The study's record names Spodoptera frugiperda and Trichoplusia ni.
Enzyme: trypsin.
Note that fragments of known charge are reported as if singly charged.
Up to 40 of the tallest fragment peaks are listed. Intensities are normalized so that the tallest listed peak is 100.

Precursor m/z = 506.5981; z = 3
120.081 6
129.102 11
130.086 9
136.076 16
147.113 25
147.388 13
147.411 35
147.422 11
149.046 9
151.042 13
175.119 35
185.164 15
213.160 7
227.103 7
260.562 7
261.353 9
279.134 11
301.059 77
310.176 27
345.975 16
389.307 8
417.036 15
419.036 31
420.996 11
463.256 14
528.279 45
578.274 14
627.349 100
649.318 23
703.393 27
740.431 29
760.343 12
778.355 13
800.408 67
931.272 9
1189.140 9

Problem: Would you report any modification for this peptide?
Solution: Modifications to report: none.

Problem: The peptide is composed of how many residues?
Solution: Length: 13 residues.

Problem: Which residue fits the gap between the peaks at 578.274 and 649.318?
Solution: The gap equals 71.044 and corresponds to alanine (A), which has a residue mass of 71.037.

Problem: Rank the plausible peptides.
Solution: LREEVLEADTQSK
ID confidence: very strong, 99%

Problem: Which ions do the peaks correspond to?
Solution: 147.113 -> y1, 463.256 -> y4, 578.274 -> y5, 649.318 -> y6, 778.355 -> y7, 528.279 -> b4, 627.349 -> b5, 740.431 -> b6, 129.102 -> y1-H2O, 130.086 -> y1-NH3, 760.343 -> y7-H2O

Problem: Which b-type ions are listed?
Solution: b4, b5 and b6.

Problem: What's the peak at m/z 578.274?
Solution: mz=578.274; ion=y5; description=the last 5 residues (DTQSK), charge 1+